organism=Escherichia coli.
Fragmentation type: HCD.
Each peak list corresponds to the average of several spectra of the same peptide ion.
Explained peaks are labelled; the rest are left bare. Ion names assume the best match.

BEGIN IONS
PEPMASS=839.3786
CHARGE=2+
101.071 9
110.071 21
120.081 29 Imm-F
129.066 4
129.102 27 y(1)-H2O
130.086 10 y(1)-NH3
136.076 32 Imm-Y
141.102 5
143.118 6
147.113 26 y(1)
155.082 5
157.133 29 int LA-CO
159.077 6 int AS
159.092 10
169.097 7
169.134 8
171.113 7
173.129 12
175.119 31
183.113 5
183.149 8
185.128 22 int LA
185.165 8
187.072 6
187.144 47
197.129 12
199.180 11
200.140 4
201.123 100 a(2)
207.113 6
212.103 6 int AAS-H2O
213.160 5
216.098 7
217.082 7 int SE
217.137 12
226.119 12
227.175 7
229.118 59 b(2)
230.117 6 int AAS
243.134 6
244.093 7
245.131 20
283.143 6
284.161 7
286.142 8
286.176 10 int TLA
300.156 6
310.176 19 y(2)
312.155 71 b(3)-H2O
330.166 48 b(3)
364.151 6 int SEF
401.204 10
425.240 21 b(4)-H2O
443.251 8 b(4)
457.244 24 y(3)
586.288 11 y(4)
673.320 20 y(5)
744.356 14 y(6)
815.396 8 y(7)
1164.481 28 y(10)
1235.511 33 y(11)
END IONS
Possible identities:
* DITLAMDCAASEFYK 99%
Modified residues: none | Share of listed intensity explained: 66% | Bond coverage: 11 of 14 | From protein: Enolase (eno, P0A6P9) | Residues: 240-254 | Residues the ladder does not order: D1-I2, M6-C8